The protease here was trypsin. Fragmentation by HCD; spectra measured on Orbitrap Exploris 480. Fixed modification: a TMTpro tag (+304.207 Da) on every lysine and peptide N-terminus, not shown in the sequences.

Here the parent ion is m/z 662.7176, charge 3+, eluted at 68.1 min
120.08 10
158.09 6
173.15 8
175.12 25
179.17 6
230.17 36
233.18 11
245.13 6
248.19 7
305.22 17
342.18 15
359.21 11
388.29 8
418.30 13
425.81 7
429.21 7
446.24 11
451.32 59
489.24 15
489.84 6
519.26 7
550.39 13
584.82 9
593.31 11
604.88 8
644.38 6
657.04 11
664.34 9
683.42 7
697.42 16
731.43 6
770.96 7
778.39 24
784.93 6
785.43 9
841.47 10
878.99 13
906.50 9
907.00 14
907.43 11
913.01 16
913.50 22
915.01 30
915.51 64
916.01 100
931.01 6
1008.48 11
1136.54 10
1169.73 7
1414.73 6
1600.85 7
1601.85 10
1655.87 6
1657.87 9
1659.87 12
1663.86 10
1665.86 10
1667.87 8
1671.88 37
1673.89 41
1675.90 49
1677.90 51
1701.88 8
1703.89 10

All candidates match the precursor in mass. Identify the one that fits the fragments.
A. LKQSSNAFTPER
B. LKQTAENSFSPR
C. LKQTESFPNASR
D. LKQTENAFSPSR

D, LKQTENAFSPSR. Matches (b and y ions) = 8 for A, 12 for B, 11 for C and 16 for D.

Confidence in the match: firm
Ion assignments:
Imm-F: 120.08
y(1)-NH3: 158.09
y(1): 175.12
y(2)-NH3: 245.13
cleaved tag: 305.22
y(3)-NH3: 342.18
y(3): 359.21
b(1): 418.30
b(2)^2+: 425.81
y(4)-NH3: 429.21
y(4): 446.24
b(3)^2+: 489.84
y(5): 593.31
b(5)^2+: 604.88
precursor-NH3^3+: 657.04
y(6): 664.34
b(7)^2+: 697.42
b(8)^2+: 770.96
y(7): 778.39
y(11)^2+: 784.93
y(11)^2+ isotope: 785.43
y(8): 907.43
y(9): 1008.48
y(10): 1136.54